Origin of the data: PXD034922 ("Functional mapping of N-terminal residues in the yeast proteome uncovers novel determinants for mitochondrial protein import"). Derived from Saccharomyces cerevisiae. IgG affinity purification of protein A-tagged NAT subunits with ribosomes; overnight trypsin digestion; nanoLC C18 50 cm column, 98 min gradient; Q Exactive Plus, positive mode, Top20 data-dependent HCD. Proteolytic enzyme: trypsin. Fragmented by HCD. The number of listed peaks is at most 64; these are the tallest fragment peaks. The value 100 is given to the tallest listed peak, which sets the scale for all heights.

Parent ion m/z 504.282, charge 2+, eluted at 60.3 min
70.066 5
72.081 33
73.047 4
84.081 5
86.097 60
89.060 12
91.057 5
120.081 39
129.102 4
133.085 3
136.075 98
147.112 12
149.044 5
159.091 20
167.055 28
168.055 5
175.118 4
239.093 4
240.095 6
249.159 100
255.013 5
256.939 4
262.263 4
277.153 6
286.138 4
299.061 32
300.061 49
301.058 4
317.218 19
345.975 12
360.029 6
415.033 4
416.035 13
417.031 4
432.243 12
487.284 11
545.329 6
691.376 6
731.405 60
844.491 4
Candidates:
1. YIWLDGLK [99%]
Elemental formula: C50H74N10O12 | Cleavages seen: 6 of 7 | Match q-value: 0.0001 | Neutral mass: 1006.549 Da | Order not shown by the fragments: G6-L7
Assignments:
70.066 5 unknown
72.081 33 unknown
73.047 4 unknown
84.081 5 immonium K-NH3
86.097 60 immonium L/I
89.060 12 unknown
91.057 5 unknown
120.081 39 unknown
129.102 4 y(1)-H2O+
133.085 3 unknown
136.075 98 immonium Y
147.112 12 y(1)+
149.044 5 unknown
159.091 20 immonium W
167.055 28 unknown
168.055 5 unknown
175.118 4 unknown
239.093 4 unknown
240.095 6 unknown
249.159 100 a(2)+
255.013 5 unknown
256.939 4 unknown
262.263 4 unknown
277.153 6 b(2)+
286.138 4 int. LDG
299.061 32 unknown
300.061 49 unknown
301.058 4 unknown
317.218 19 y(3)+
345.975 12 unknown
360.029 6 unknown
415.033 4 unknown
416.035 13 unknown
417.031 4 unknown
432.243 12 y(4)+
487.284 11 unknown
545.329 6 y(5)+
691.376 6 unknown
731.405 60 y(6)+
844.491 4 y(7)+